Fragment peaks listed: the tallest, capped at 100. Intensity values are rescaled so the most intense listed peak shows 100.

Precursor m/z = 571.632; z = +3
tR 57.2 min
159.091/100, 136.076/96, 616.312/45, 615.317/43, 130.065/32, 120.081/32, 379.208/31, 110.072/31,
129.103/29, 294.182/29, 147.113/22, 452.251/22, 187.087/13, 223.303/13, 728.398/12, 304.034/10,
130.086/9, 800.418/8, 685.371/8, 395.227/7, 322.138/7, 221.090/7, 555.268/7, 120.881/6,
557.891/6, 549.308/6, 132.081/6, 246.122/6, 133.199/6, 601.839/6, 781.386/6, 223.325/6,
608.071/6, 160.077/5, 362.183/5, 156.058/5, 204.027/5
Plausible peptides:
- IQHLGYSWLYGTFK, probability 99%
Modified residues: none | Molecular formula: C84H117N19O20 | Calculated mass: 1711.8722 Da | Cleavages seen: 8 of 13 | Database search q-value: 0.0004 | From protein: Protein YceI (yceI, P0A8X3) | Protein positions: 40-53 | Taxon: Escherichia coli | Precursor neutral mass: 1711.874 Da
Ions assigned: 110.072 = imm(H), 120.081 = imm(F), 129.103 = y1-H2O, 130.086 = y1-NH3, 136.076 = imm(Y), 147.113 = y1, 159.091 = imm(W), 221.090 = int. GY, 294.182 = y2, 322.138 = int. YGT, 362.183 = b3-NH3, 379.208 = b3, 395.227 = y3, 452.251 = y4, 549.308 = b5, 615.317 = y5, 728.398 = y6

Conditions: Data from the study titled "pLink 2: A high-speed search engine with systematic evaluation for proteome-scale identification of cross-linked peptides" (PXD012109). The origin of the sample is Escherichia coli. Benchmarking study for the cross-linked peptide search engine pLink 2 using 15N metabolically labeled datasets. This run belongs to the E. coli disulfide (SS) dataset: periplasmic proteins from unlabeled and 15N-labeled E. coli cells mixed 1:1, used to evaluate identification precision of native disulfide cross-links. Proteins were cut into peptides with trypsin. The mass spectrometer used was Q Exactive, with HCD as the fragmentation method.